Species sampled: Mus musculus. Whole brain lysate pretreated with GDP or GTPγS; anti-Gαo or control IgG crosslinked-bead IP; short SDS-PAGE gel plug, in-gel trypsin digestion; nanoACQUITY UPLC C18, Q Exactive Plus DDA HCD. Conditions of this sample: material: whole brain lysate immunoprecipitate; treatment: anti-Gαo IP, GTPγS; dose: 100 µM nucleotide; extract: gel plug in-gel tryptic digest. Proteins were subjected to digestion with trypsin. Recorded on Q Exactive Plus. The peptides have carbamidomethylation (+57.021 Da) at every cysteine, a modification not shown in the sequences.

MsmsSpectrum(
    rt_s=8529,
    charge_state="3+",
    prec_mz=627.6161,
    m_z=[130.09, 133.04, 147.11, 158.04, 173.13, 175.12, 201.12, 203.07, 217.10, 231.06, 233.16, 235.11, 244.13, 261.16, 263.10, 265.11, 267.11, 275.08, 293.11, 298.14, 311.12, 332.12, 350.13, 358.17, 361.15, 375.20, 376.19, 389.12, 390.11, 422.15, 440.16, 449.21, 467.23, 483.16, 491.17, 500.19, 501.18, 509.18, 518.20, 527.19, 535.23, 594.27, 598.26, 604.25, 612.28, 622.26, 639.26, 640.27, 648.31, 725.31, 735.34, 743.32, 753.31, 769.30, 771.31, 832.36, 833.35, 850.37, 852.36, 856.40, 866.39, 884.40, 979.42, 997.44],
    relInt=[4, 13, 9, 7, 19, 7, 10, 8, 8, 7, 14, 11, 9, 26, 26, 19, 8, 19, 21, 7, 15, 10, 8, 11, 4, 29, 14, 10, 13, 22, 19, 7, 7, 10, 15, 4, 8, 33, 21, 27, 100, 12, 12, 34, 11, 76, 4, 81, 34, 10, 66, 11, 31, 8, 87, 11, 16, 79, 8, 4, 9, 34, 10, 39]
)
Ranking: {"[Acetyl]-MHESLMLFDSICNNK": "highly likely, 85%", "anything else": "less likely, 15%"}
Elemental formula: C79H125N21O26S3
Theoretical neutral mass: 1879.8267 Da
Explained intensity: 84%
Backbone bonds with an ion: 13 of 14
Protein: Guanine nucleotide-binding protein G(o) subunit alpha (Gnao1, P18872)
Taxon: Mus musculus
Observed mass: 1879.826 Da
Stretches of unproven order: M1-H2
Peak identities: y1-NH3 130.09; imm. C(cam) 133.04; y1 147.11; SL-CO internal 173.13; SL internal 201.12; DS internal 203.07; FD-CO internal 235.11; y2-NH3 244.13; y2 261.16; FD internal 263.10; HE internal 267.11; CN internal 275.08; b2-H2O 293.11; b2 311.12; FDS-H2O internal 332.12; FDS internal 350.13; y3-NH3 358.17; SIC internal 361.15; y3 375.20; LFD internal 376.19; CNN internal 389.12; b3-H2O 422.15; b3 440.16; HESL internal 467.23; b4-H2O 509.18; y4-NH3 518.20; b4 527.19; y4 535.23; y10-H2O++ 612.28; b5-H2O 622.26; b5 640.27; y5 648.31; y6 735.34; a6 743.32; b6-H2O 753.31; b6 771.31; y7-H2O 832.36; y7-NH3 833.35; y7 850.37; a7 856.40; b7-H2O 866.39; b7 884.40; y8-H2O 979.42; y8 997.44